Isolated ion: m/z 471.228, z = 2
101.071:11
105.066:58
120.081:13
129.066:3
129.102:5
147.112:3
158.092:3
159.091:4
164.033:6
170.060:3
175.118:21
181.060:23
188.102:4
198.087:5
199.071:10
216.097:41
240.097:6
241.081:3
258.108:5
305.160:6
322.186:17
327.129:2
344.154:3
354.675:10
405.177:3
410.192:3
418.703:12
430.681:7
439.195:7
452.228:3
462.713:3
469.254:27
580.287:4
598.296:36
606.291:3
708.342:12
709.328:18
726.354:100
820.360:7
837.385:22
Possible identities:
* SQQEFFR	confident, 99%
Chemical formula: C42H60N12O13; Residues whose order the peaks leave open: S1-Q2
Matched peaks:
726.354,y5
216.097,b2
598.296,y4
469.254,y3
837.385,y6-NH3
175.118,y1
709.328,y5-NH3
322.186,y2
120.081,Imm-F
418.703,y6-H2O++
708.342,y5-H2O
101.071,Imm-Q
199.071,b2-NH3
354.675,y5-H2O++
240.097,int(QE-H2O)
305.160,y2-NH3
198.087,b2-H2O
258.108,int(QE)
580.287,y4-H2O
188.102,a2
452.228,y3-NH3
158.092,y1-NH3
344.154,b3
462.713,precursor-NH3++
405.177,int(QEF)
327.129,b3-NH3

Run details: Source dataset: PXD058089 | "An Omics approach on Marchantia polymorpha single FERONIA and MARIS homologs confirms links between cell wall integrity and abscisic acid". The sample material stems from Marchantia polymorpha. Recorded for this sample: run type: fraction series; material: thallus with rhizoids; pooled conditions: Tak-1, Tak-2, Mpfer-1, Mpmri-1; extract: strong cation exchange fractionation; fraction: SCX fraction 8. Enzyme used for proteolysis: trypsin. The peptide ions were fragmented by HCD; the mass spectrometer was Q Exactive Plus.